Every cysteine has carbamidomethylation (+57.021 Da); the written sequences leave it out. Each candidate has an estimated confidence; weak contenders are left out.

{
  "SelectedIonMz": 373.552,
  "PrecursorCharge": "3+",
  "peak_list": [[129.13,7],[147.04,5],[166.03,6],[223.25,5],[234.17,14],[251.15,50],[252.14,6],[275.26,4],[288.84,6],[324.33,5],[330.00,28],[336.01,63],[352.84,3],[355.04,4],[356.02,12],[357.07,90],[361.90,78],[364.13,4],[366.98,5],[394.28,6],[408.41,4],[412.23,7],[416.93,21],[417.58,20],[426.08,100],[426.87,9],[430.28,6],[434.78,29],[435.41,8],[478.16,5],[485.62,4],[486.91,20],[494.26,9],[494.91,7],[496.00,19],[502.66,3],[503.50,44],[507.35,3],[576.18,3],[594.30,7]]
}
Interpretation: IHQAGSLHKK (99%)
PTMs: none
Molecular formula: C49H83N17O13
Theoretical neutral mass: 1117.6356 Da
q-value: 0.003
Neutral mass: 1117.634 Da
Peak annotations:
  147.04 y1
  223.25 a2
  251.15 b2
  275.26 y2
  336.01 y9^3+
  394.28 y3-H2O
  412.23 y3
  434.78 y8^2+
  486.91 b9^2+
  494.26 y9-H2O^2+
  503.50 y9^2+
  594.30 b6

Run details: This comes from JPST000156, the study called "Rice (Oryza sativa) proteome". Sample origin: Oryza sativa. Digestion: trypsin. MS instrument: LTQ Orbitrap. MS2 resolution: low (0.5 m/z tolerance).